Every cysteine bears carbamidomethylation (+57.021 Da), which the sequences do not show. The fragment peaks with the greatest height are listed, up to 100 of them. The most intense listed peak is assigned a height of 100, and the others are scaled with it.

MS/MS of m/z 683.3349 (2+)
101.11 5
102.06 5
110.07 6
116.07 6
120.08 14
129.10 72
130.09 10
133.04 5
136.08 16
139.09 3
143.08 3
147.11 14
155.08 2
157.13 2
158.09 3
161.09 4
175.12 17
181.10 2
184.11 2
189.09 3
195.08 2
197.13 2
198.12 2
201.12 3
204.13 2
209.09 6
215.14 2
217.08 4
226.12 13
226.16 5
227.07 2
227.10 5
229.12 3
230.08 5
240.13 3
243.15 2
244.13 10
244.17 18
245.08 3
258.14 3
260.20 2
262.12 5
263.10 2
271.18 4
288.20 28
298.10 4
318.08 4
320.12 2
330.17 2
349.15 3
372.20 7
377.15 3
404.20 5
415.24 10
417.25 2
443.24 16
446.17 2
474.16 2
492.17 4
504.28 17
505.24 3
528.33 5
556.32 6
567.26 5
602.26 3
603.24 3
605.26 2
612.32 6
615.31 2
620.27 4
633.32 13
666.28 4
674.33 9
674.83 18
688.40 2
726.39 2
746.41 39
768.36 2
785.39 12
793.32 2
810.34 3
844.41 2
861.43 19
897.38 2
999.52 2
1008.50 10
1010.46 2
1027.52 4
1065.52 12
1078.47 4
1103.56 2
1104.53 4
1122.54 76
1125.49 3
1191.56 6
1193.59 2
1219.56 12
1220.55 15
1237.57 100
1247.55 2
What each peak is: 175.12 -> y1 +R; 288.20 -> y2 +I; 417.25 -> y3 +E; 504.28 -> y4 +S; 633.32 -> y5 +E; 746.41 -> y6 +L; 861.43 -> y7 +D; 1008.50 -> y8 +F; 1065.52 -> y9 +G; 1122.54 -> y10 +G; 1237.57 -> y11 +N(deam); 244.13 -> b2 +KN(deam); 505.24 -> b5 +GGF; 620.27 -> b6 +D; 1078.47 -> b10; 1191.56 -> b11 +I; 158.09 -> y1-NH3; 271.18 -> y2-NH3; 615.31 -> y5-H2O; 1104.53 -> y10-H2O; 1219.56 -> y11-H2O; 1220.55 -> y11-NH3; 226.12 -> b2-H2O; 227.10 -> b2-NH3; 602.26 -> b6-H2O; 603.24 -> b6-NH3; 101.11 -> a1; 674.33 -> precursor-H2O^2+; 674.83 -> precursor-NH3^2+; 189.09 -> int. ES-CO; 201.12 -> int. DL-CO; 217.08 -> int. ES; 229.12 -> int. DL; 230.08 -> int. N(deam)GG; 262.12 -> int. GGF; 263.10 -> int. FD; 320.12 -> int. GFD; 330.17 -> int. LES; 377.15 -> int. N(deam)GGF; 102.06 -> Imm-E; 120.08 -> Imm-F
Peptide: KN(deam)GGFDLESEIR - 99%
Molecular formula: C58H92N16O22
Calculated mass: 1364.6572 Da
Intensity explained: 60%

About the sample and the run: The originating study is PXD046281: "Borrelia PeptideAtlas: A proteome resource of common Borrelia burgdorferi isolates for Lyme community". The sample was prepared from Borreliella burgdorferi.